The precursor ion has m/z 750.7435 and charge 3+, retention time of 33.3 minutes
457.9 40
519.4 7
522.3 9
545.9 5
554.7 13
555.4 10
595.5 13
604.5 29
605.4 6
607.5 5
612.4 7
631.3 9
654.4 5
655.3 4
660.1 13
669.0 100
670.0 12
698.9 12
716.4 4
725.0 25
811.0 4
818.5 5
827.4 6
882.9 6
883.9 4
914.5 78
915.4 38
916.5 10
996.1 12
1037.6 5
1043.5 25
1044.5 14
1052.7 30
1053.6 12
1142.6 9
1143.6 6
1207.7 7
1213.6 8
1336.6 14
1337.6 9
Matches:
#1 EKNPDVQIIAVEPWGSQVLK [good, 90%]
Modified residues: none; Share of listed intensity explained: 79%; Bonds covered: 7 of 19; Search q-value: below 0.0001; Protein match: Cysteine synthase (B2M23_03850, A0AAC9QSC8); Residues: 194-213
Peaks accounted for:
457.9: y8^2
519.4: b9^2
522.3: y9^2
545.9: b10-18^2
554.7: b10^2
595.5: b11-18^2
604.5: b11^2
607.5: y11^2
631.3: y6
660.1: b12-18^2
669.0: b12^2
914.5: y8
915.4: y8+i
996.1: b18^2
1037.6: b9
1043.5: y9
1044.5: y9+i
1052.7: b19^2
1142.6: y10
1143.6: y10+i
1207.7: b11
1213.6: y11
1336.6: b12
1337.6: b12+i

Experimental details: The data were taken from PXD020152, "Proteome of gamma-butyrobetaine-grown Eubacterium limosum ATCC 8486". The sample analysed here came from Eubacterium limosum. Cells lysed (RIPA, urea/thiourea), TCA precipitated, reduced, alkylated, trypsin digested; online 2D LC (high-pH C18 in 8 fractions, then low-pH C18) on Orbitrap Fusion, data-dependent MS/MS. The sample: strain: ATCC 8486; genome: CP019962.1; material: cells; treatment: gamma-butyrobetaine as growth substrate; dose: 50 mM; medium: defined anaerobic low salt medium. Digestion enzyme: trypsin. Source instrument: Orbitrap Fusion. Fragment masses are of low resolution, good to about 0.5 m/z.